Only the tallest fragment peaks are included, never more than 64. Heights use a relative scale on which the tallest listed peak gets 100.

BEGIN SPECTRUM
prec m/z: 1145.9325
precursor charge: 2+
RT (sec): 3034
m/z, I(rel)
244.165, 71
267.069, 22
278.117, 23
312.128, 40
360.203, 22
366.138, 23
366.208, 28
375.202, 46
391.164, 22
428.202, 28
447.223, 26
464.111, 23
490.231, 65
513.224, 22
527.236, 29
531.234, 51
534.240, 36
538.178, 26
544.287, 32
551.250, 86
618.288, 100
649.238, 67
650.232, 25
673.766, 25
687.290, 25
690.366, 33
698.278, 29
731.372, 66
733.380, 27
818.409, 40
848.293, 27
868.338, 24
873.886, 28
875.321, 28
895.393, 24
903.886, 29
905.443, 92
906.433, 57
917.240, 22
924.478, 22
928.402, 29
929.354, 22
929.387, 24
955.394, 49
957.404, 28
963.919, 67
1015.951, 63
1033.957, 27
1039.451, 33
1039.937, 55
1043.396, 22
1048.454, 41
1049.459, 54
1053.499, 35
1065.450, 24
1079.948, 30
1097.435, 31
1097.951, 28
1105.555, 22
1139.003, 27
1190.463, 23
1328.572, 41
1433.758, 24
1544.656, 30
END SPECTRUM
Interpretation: S[Phospho]VAS[Phospho]NQSEM[Oxidation]EFSSLQDMPK
Assignment confidence: high
Elemental formula: C87H141N23O41P2S2 | Theoretical neutral mass: 2289.8572 Da | Precursor mass error: -2.9 ppm | Explained intensity: 31% | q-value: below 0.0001 | Source protein: Cell cycle and apoptosis regulator protein 2 (CCAR2, Q8N163) | Residues: 675-693 | Neutral mass: 2289.850 Da | Order not shown by the fragments: S1-V2, A3-Q6, S7-E8, M9-F11, P18-K19
Interpreted peaks: 244.165 -> y2+, 375.202 -> y3+, 490.231 -> y4+, 618.288 -> y5+, 731.372 -> y6+, 818.409 -> y7+, 905.443 -> y8+, 1328.572 -> y11+, 1544.656 -> y13+, 267.069 -> b2+, 928.402 -> y16-H3PO4++, 963.919 -> y17-H3PO4++, 649.238 -> b6-H3PO4+

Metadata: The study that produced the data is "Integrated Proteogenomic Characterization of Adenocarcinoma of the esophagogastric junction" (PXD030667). This one is from Homo sapiens. Digested with trypsin. Mass spectrometer: autoflex.